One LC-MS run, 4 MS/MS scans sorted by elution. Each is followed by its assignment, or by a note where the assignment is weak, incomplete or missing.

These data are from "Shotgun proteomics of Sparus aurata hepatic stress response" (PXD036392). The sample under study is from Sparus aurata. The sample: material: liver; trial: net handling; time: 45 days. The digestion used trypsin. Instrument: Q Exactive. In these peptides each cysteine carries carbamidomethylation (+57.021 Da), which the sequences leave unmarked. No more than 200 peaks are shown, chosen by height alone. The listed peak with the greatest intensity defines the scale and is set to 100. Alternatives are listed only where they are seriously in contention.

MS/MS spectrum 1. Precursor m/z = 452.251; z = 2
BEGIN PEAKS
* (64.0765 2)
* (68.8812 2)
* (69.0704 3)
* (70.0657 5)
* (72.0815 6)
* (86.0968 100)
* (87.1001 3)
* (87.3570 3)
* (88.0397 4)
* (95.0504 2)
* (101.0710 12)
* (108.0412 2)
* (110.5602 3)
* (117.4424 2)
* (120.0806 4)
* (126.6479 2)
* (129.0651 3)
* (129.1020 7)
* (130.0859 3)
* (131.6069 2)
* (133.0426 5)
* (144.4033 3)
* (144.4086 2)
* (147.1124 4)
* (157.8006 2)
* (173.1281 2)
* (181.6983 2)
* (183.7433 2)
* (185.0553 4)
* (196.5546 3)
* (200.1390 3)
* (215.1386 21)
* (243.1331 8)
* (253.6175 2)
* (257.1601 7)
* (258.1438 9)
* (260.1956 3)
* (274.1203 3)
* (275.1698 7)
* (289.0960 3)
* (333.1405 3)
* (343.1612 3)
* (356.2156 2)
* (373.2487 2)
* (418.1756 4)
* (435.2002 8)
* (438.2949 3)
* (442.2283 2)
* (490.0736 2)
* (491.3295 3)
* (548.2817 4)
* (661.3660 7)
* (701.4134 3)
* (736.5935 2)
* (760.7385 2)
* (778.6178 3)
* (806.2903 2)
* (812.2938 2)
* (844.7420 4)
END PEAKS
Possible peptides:
* IELLCQK (98%)
Modified residues: only the fixed ones
Fragment assignments: 86.0968 immonium L/I; 215.1386 a2+; 101.0710 immonium Q; 258.1438 y2-NH3+; 243.1331 b2+; 435.2002 y3+; 275.1698 y2+; 129.1020 y1-H2O+; 661.3660 y5+; 257.1601 y2-H2O+; 133.0426 immonium C(cam); 548.2817 y4+; 147.1124 y1+; 418.1756 y3-NH3+; 289.0960 int. CQ; 87.1001 immonium L/I 13C; 274.1203 int. LC; 130.0859 y1-NH3+; 356.2156 b3+

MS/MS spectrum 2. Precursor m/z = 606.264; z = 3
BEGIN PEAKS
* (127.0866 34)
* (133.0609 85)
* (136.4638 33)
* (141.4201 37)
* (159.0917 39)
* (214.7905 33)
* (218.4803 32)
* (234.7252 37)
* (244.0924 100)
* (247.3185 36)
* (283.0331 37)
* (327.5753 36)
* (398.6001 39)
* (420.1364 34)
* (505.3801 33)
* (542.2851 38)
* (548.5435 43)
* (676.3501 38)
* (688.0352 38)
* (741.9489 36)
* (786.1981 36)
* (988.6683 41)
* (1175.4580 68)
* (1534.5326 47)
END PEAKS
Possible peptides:
* DQVWLDDVECSGHEK (60%)
Fragment assignments: 244.0924 b2+; 1175.4580 y10+; 159.0917 immonium W

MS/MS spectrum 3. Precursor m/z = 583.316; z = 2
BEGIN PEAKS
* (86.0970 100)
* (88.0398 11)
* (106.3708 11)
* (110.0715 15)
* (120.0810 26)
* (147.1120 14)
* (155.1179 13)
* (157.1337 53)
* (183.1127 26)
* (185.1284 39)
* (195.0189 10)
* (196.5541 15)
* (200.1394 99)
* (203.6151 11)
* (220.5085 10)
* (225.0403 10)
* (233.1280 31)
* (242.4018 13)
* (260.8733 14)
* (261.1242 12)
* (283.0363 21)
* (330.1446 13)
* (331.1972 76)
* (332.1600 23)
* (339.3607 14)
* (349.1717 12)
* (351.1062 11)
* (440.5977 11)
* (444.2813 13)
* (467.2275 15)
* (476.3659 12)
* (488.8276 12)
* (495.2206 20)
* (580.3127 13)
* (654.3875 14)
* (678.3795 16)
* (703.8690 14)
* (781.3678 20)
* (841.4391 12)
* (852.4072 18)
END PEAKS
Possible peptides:
* NLPYAYIPSK (99%)
Modified residues: none
Fragment assignments: 86.0970 immonium L/I; 200.1394 a2+; 331.1972 y3+; 332.1600 int. PYA; 495.2206 int. PYAY; 678.3795 y6+; 147.1120 y1+; 444.2813 y4+; 841.4391 y7+

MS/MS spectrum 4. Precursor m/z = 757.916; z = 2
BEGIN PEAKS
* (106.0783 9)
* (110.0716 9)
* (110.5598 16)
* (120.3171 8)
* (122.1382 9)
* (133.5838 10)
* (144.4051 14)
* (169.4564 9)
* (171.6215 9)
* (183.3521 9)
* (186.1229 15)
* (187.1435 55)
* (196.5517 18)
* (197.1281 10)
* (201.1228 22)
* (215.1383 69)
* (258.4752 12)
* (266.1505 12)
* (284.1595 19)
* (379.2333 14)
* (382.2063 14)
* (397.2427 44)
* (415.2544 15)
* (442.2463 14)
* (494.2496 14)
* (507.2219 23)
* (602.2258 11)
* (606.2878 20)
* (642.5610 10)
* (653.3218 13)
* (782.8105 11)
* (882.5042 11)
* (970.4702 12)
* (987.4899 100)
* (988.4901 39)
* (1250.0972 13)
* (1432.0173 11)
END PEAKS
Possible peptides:
* TLLSLPGVQVGDMGK (90%)
Modified residues: none
Fragment assignments: 987.4899 y10+; 215.1383 b2+; 187.1435 a2+; 397.2427 b4-H2O+; 988.4901 y10+ 13C; 507.2219 y5+; 201.1228 int. LS; 606.2878 y6+; 186.1229 y2-H2O+; 415.2544 b4+; 494.2496 y10++; 382.2063 int. PGVQ; 970.4702 y10-NH3+; 197.1281 b2-H2O+